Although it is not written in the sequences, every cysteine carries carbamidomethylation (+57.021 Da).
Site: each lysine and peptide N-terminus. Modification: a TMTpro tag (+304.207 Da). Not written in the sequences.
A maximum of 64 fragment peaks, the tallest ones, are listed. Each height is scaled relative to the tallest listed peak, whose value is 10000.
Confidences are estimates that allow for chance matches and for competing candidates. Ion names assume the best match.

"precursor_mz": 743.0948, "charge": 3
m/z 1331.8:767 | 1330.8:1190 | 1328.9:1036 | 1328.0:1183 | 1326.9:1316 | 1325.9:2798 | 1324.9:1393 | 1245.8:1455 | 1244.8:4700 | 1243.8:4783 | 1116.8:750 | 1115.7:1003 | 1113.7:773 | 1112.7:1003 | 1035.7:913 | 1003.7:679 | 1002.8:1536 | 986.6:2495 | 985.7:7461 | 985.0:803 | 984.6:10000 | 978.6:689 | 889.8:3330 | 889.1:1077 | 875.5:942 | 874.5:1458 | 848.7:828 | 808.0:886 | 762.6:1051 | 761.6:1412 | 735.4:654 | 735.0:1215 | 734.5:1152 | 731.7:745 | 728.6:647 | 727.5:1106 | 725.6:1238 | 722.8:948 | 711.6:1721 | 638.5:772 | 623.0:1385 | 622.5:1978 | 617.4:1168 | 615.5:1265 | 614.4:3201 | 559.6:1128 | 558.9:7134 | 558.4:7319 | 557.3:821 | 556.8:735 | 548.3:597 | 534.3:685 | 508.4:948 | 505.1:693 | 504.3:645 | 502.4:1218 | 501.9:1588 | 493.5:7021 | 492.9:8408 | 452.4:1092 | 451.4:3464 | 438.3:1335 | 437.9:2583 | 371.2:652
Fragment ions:
451.4 y_1 +K
614.4 y_2 +Y
727.5 y_3 +L
984.6 y_5 +PC
1112.7 y_6 +Q
556.8 y_6^2+
504.3 b_2 +AQ
617.4 b_3 +L
761.6 b_5 +SG
874.5 b_6 +L
1002.8 b_7 +Q
501.9 b_7^2+
1115.7 b_8 +L
558.4 b_8^2+
1243.8 b_9 +Q
622.5 b_9^2+
889.1 b_13^2+
492.9 b_7-H2O^2+ or y_5^2+
452.4 y_1 13C
615.5 y_2 13C
728.6 y_3 13C
875.5 b_6 13C
1003.7 b_7 13C
1113.7 y_6 13C
1116.8 b_8 13C
1244.8 b_9 13C
Rank 1: AQLSGLQLQPCLYK (prob. 0.99)
Chemical formula: C88[13C]14H169N21[15N]4O27S
Calculated monoisotopic mass: 2226.2692 Da
Mass error: -3.0 ppm
Matched intensity: 49%
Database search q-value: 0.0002
Taxon: Homo sapiens
Measured neutral mass: 2226.263 Da
Stretches of unproven order: A1-Q2, S4-G5, P10-C11

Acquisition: Sample: Homo sapiens. Experimental condition: material: cultured cells; extract: OOPS interface (RNA-bound proteins); mixed conditions: mesothelioma patient-derived cell lines 7T, 8T, 13T and healthy primary control cells. The digestion used trypsin. Acquired on Orbitrap Fusion Lumos with CID. Fragment m/z values are accurate only to about 0.5.